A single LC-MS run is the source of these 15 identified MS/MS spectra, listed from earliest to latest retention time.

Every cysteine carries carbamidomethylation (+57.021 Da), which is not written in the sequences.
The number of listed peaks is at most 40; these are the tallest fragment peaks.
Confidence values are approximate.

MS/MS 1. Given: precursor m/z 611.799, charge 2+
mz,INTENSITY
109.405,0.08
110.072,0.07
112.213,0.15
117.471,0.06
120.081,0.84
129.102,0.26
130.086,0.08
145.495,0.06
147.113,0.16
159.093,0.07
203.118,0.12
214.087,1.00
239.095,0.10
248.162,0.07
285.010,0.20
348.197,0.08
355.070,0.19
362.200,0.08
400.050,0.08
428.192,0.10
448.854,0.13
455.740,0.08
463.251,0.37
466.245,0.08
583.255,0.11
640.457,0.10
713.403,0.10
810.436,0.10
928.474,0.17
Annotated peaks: imm. H 110.07, imm. F 120.08, y1-H2O 129.10, y1-NH3 130.09, y1 147.11, y2 248.16, y6-H2O^2 348.20, y3 362.20, y9-H2O^2 455.74, y4 463.25, y6 713.40, y9 928.47
Putative peptide: FM(+15.99)TGGHITNTK
Certainty: 99%
Modified residues: oxidation on M2
Theoretical neutral mass: 1221.5812 Da
Share of listed intensity explained: 46%

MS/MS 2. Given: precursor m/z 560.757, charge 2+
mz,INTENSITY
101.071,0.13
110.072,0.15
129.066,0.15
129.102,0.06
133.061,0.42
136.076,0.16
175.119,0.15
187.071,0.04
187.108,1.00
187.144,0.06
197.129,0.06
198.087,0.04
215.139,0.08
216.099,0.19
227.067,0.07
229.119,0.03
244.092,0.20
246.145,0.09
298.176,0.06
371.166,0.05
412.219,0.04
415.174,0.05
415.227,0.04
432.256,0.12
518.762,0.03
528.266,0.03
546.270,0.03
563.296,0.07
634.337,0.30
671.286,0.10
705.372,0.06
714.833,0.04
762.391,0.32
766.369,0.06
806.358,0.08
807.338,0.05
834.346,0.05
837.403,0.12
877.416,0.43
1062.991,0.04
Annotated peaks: imm. Q 101.07, y1 175.12, a2 216.10, b2-NH3 227.07, b2 244.09, y4-NH3 415.23, y4 432.26, y5-NH3 546.27, y5 563.30, y6 634.34, y7 705.37, y8 762.39, y9 877.42
Putative peptide: DQDGAAMSLGR
Certainty: 99%
Modified residues: none
Theoretical neutral mass: 1119.4979 Da
Share of listed intensity explained: 40%

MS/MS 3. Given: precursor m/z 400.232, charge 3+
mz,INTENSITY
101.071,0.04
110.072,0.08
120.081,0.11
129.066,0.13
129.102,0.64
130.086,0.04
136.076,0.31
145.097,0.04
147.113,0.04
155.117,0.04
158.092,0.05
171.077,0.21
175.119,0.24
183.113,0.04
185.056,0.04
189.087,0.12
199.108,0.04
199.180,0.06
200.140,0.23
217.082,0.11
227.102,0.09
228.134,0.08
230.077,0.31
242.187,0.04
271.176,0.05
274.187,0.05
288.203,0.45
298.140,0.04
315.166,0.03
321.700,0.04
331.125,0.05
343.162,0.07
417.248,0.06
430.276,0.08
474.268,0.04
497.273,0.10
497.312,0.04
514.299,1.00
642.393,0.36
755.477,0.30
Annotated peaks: y1-NH3 158.09, y1 175.12, a2 189.09, internal PE-CO 199.11, internal NL-CO 200.14, b2 217.08, internal PE 227.10, internal NL 228.13, internal DN 230.08, internal LK 242.19, y2-NH3 271.18, y2 288.20, y5^2 321.70, b3 331.13, internal DNL 343.16, y3 417.25, y4-NH3 497.27, y4 514.30, y5 642.39, y6 755.48
Putative peptide: TDNLLKPEIR
Certainty: 99%
Modified residues: none
Theoretical neutral mass: 1197.6717 Da
Share of listed intensity explained: 64%

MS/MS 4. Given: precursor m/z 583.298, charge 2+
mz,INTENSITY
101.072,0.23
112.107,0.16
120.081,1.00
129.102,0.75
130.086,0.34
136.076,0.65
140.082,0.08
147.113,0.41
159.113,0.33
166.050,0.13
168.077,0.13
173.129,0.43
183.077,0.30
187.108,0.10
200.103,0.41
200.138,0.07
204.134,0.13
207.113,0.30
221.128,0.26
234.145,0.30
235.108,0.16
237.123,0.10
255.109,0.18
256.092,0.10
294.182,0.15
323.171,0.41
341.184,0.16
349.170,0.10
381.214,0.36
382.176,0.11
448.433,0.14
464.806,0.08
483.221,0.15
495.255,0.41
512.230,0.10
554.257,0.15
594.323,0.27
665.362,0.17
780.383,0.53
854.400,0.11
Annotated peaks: a1 101.07, imm. F 120.08, y1-H2O 129.10, y1-NH3 130.09, y1 147.11, b2-H2O 168.08, internal SF-CO 207.11, internal SF 235.11, b3-H2O 255.11, b3-NH3 256.09, y2 294.18, y3 381.21, b5-H2O 483.22, y4 495.26, b6-H2O 554.26, y5 594.32, y6 665.36, y7 780.38, b9-H2O 854.40
Putative peptide: QGSIDAVNSFK
Certainty: 99%
Modified residues: none
Theoretical neutral mass: 1164.5775 Da
Share of listed intensity explained: 56%

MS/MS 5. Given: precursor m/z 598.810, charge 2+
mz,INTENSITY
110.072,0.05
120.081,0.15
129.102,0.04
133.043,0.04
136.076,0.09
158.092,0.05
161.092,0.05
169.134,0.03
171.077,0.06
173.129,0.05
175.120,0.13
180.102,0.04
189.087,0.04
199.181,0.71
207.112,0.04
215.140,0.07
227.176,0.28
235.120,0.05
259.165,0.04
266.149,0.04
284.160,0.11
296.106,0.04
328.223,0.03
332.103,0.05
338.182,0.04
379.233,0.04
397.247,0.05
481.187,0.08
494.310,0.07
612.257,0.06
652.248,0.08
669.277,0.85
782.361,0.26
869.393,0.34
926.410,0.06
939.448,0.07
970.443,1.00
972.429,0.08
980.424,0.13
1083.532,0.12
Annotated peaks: imm. C(cam) 133.04, imm. Y 136.08, y1-NH3 158.09, internal TS-CO 161.09, internal TS-H2O 171.08, y1 175.12, internal TS 189.09, a2 199.18, internal LT 215.14, b2 227.18, b3 328.22, internal GNC 332.10, y2 338.18, b4-H2O 397.25, y3-NH3 481.19, y4 612.26, y5-NH3 652.25, y5 669.28, y6 782.36, y7 869.39, y8 970.44, y9 1083.53
Putative peptide: ILTSIGNCYR
Certainty: 99%
Modified residues: only the fixed ones
Theoretical neutral mass: 1195.6019 Da
Share of listed intensity explained: 80%

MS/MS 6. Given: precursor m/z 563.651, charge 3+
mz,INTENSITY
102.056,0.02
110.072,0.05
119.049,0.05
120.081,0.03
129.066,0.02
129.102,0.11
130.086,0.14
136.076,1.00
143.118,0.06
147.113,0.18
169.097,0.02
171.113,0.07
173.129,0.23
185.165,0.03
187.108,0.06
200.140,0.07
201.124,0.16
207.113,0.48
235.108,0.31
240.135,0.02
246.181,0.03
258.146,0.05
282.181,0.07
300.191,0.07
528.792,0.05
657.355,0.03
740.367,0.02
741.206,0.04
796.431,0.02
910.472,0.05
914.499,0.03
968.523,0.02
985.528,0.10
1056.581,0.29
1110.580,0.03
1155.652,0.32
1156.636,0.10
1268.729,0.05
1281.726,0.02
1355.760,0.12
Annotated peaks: imm. E 102.06, y1-H2O 129.10, y1-NH3 130.09, imm. Y 136.08, internal AV-CO 143.12, y1 147.11, internal PA 169.10, internal AV 171.11, internal SI-CO 173.13, internal VS 187.11, internal SI 201.12, a2 207.11, b2 235.11, internal AVS-H2O 240.14, y2 246.18, internal AVS 258.15, internal VSI-H2O 282.18, internal VSI 300.19, y10^2 528.79, y6 657.36, y7-NH3 796.43, y8 914.50, y9-NH3 968.52, y9 985.53, y10 1056.58, y11 1155.65, y12 1268.73, y13 1355.76
Putative peptide: YAVSIVAATRPAENVK
Certainty: 99%
Modified residues: none
Theoretical neutral mass: 1687.9257 Da
Share of listed intensity explained: 89%

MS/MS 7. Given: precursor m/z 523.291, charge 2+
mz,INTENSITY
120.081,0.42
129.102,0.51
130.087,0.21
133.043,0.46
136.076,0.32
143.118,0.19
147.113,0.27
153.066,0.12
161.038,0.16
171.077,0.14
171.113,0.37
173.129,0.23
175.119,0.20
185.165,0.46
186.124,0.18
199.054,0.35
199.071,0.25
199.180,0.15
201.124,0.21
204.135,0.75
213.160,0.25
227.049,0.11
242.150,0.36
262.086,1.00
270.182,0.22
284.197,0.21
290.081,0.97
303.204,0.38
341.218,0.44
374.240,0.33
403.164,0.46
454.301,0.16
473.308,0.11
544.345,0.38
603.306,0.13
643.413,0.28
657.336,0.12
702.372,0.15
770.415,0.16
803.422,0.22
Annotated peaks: y1-H2O 129.10, y1-NH3 130.09, a1 133.04, internal VA-CO 143.12, y1 147.11, internal VA 171.11, internal LV-CO 185.17, y2-H2O 186.12, y2 204.14, internal LV 213.16, internal AVA 242.15, a2 262.09, internal VAV 270.18, internal LVA 284.20, b2 290.08, y3 303.20, internal VAVA 341.22, y4 374.24, b3 403.16, y5 473.31, y6 544.35, y7 643.41
Putative peptide: CELVAVAVGK
Certainty: 99%
Modified residues: only the fixed ones
Theoretical neutral mass: 1044.5638 Da
Share of listed intensity explained: 71%

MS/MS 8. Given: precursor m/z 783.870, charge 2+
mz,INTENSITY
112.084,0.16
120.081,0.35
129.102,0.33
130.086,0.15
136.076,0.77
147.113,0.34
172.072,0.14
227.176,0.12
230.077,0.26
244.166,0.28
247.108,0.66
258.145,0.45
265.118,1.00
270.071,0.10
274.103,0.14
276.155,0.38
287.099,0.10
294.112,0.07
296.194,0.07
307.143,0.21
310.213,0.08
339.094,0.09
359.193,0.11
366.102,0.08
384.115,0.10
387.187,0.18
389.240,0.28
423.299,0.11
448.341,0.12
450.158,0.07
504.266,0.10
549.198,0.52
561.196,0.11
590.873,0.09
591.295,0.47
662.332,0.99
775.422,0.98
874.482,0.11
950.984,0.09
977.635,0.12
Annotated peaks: y1-H2O 129.10, y1-NH3 130.09, imm. Y 136.08, y1 147.11, internal GN 172.07, internal ND 230.08, y2-H2O 258.15, a2 265.12, internal ASD 274.10, y2 276.16, internal GND 287.10, internal IASD 387.19, y3 389.24, y4 504.27, b5-H2O 561.20, y5 591.30, y6 662.33, y7 775.42, y8 874.48
Putative peptide: EYGNDNVIASDIEK
Certainty: 99%
Modified residues: none
Theoretical neutral mass: 1565.7209 Da
Share of listed intensity explained: 67%

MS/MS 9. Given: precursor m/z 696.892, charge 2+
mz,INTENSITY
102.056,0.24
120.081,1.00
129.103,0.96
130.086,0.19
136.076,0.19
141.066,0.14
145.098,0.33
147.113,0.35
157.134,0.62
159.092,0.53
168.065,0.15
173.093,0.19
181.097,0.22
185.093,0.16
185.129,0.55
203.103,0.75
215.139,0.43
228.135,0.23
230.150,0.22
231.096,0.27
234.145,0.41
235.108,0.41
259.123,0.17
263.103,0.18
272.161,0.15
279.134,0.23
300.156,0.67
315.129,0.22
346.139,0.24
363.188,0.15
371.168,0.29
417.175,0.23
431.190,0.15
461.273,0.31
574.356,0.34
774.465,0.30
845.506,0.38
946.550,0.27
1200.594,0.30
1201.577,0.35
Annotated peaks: imm. F 120.08, y1-H2O 129.10, y1-NH3 130.09, internal TA-CO 145.10, y1 147.11, a2 157.13, internal TA 173.09, b2 185.13, internal LN 228.14, y2 234.15, internal DF-CO 235.11, internal DF 263.10, a3 272.16, b3 300.16, y4 461.27, y5 574.36, y7 774.47, y8 845.51, y9 946.55
Putative peptide: IADFTASILNISK
Certainty: 99%
Modified residues: none
Theoretical neutral mass: 1391.7660 Da
Share of listed intensity explained: 58%

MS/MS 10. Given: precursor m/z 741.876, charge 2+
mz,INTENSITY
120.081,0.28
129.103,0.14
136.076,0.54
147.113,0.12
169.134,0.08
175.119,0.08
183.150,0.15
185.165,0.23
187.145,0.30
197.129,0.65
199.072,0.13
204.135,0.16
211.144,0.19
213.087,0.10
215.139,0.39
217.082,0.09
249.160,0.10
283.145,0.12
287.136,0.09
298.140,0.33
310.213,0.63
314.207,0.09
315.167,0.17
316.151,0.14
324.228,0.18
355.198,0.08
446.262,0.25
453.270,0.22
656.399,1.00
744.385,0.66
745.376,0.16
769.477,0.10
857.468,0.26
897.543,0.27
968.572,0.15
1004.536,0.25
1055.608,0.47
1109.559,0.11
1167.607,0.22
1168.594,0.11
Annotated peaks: imm. F 120.08, imm. Y 136.08, y1 175.12, b2-H2O 199.07, b2 217.08, b3-H2O 298.14, internal LPV 310.21, b3 316.15, y6 744.39, y7 857.47, y8 1004.54, y9 1167.61
Putative peptide: DTVYFLPVMNQR
Certainty: 99%
Modified residues: none
Theoretical neutral mass: 1481.7337 Da
Share of listed intensity explained: 37%
Another precursor seems to contribute: ITLVSAGALPILEGK (2+, m/z 741.45): y1 147.11, y2 204.14, b2 215.14, y4 446.26, y6 656.40, y9 897.54, y11 1055.61

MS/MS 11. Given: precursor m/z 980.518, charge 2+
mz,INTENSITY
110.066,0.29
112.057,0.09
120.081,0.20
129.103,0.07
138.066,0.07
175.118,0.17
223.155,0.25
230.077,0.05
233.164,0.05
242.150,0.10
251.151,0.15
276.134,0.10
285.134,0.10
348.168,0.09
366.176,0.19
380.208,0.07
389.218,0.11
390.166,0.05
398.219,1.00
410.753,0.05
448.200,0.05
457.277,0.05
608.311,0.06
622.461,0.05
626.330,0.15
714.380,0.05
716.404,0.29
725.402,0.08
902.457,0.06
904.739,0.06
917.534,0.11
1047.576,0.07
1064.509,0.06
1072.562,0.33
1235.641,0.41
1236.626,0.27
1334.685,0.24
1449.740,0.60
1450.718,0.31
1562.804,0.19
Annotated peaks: imm. F 120.08, y1 175.12, internal HI-CO 223.16, internal DN 230.08, a2 233.16, internal GLA 242.15, internal HI 251.15, internal FH 285.13, internal HID 366.18, b3-H2O 380.21, b3 398.22, b5-H2O 608.31, b5 626.33, y6 716.40, b6 725.40, y8 902.46, y10 1072.56, y11 1235.64, y12 1334.69, y13 1449.74, y14 1562.80
Putative peptide: LFHIDVYGLADNLNLSR
Certainty: 99%
Modified residues: none
Theoretical neutral mass: 1959.0214 Da
Share of listed intensity explained: 70%

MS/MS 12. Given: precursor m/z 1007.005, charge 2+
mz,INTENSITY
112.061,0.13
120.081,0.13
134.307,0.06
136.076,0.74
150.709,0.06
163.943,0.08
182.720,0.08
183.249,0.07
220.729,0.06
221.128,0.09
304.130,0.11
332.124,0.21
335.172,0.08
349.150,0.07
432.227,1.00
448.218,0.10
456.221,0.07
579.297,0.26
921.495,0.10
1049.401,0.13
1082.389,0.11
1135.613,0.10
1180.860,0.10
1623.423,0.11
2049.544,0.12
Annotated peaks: imm. F 120.08, imm. Y 136.08, b3-H2O 332.12, y3 335.17, internal YGQ 349.15, y4 432.23, y5 579.30, y9 921.50, y11 1135.61
Putative peptide: EGYGQTELTLATGIFPGMK
Certainty: 90%
Modified residues: none
Theoretical neutral mass: 2011.9925 Da
Share of listed intensity explained: 65%

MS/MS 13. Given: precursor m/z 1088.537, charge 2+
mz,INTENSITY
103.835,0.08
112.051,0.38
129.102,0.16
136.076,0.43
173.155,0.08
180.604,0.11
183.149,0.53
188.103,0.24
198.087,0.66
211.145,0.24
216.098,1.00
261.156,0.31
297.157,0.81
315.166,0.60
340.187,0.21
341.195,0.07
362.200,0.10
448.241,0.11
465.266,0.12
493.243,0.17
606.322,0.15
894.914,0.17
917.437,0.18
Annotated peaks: y1-H2O 129.10, imm. Y 136.08, internal PI-CO 183.15, a2 188.10, b2-H2O 198.09, internal PI 211.15, b2 216.10, y2 261.16, b3-H2O 297.16, b3 315.17, internal PIE 340.19, y3 362.20, y4 493.24, y5 606.32
Putative peptide: NTVYPIETDGGYLFLMTNK
Certainty: 90%
Modified residues: none
Theoretical neutral mass: 2175.0558 Da
Share of listed intensity explained: 81%

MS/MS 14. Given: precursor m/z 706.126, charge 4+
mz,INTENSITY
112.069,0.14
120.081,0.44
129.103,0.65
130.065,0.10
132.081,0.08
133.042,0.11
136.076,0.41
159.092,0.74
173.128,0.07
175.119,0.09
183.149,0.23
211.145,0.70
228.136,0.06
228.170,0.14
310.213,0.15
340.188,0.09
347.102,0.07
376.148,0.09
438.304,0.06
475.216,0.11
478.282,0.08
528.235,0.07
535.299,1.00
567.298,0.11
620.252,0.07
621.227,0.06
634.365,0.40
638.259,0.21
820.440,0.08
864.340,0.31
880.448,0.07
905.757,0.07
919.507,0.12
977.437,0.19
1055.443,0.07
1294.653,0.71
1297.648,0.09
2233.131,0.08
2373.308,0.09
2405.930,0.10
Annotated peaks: imm. F 120.08, a1 133.04, imm. Y 136.08, imm. W 159.09, y1 175.12, internal LP-CO 183.15, internal LP 211.15, internal VK 228.17, internal PLV 310.21, internal PEI 340.19, b3 347.10, internal PYD 376.15, internal PLVK 438.30, internal PYDV 475.22, y4 478.28, y5 535.30, b5-H2O 620.25, b5-NH3 621.23, y6 634.37, b5 638.26, y7 820.44, b7 864.34, y8 919.51, b8 977.44, y11 1294.65
Putative peptide: CADKYPEILPLVKPYDVWVGGVFR
Certainty: 90%
Modified residues: only the fixed ones
Theoretical neutral mass: 2820.4673 Da
Share of listed intensity explained: 78%

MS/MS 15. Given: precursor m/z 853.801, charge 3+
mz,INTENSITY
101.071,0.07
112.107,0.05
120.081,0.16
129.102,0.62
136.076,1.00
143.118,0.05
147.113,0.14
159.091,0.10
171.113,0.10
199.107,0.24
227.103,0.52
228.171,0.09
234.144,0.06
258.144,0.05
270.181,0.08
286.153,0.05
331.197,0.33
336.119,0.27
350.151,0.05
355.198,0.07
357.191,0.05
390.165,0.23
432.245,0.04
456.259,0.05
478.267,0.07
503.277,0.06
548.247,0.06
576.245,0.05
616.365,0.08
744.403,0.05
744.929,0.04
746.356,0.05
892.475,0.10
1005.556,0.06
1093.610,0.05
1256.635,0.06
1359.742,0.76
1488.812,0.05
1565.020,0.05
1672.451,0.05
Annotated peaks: a2 101.07, imm. F 120.08, y1-H2O 129.10, imm. Y 136.08, internal VA-CO 143.12, y1 147.11, imm. W 159.09, internal VA 171.11, internal PE-CO 199.11, internal PE 227.10, internal VK 228.17, y2-H2O 258.14, internal VAV 270.18, internal WV 286.15, internal YW 350.15, internal PGTV 355.20, internal WVA 357.19, internal PEY 390.17, y4 432.25, internal WVAV 456.26, y5 503.28, internal PEYW 576.25, y6 616.37, y8 892.48, y9 1005.56, y13 1359.74
Putative peptide: GAPEYWVAVVKPGTVIFELAGVEK
Certainty: 90%
Modified residues: none
Theoretical neutral mass: 2558.3785 Da
Share of listed intensity explained: 80%

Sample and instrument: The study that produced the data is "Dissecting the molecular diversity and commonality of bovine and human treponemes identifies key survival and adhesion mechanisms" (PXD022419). Conditions of this sample: organism: Treponema pedis; material: cell pellet. The digestion used trypsin. These spectra were measured on Q Exactive.